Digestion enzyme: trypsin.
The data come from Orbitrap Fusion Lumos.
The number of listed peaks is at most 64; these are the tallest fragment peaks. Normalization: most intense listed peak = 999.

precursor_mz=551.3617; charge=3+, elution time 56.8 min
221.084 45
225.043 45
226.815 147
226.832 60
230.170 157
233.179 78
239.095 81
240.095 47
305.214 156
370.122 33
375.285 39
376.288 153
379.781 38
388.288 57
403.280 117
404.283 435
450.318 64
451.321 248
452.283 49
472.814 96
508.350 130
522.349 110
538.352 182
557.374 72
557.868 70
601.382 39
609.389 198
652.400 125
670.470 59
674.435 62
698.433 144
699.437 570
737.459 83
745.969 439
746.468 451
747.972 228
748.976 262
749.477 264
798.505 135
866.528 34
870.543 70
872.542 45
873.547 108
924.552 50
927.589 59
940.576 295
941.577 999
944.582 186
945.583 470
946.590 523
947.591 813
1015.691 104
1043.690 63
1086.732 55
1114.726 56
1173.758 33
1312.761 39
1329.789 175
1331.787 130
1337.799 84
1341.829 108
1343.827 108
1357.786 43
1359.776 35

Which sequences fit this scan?
* (+304.21)-RILVTGVASK(+304.21) 0.98

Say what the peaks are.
[(305.214, "intact tag"), (451.321, "y1"), (472.814, "b6²⁺"), (522.349, "b7²⁺"), (538.352, "y2"), (557.374, "b2-NH3"), (557.868, "b8²⁺"), (601.382, "b9²⁺"), (609.389, "y3"), (866.528, "y6"), (927.589, "b6-NH3"), (947.591, "y7-H2O"), (1015.691, "a7"), (1043.690, "b7"), (1086.732, "a8"), (1114.726, "b8"), (1173.758, "y9-H2O")]

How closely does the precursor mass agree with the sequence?
m/z calculated: 551.3620. Resulting error: -0.5 ppm.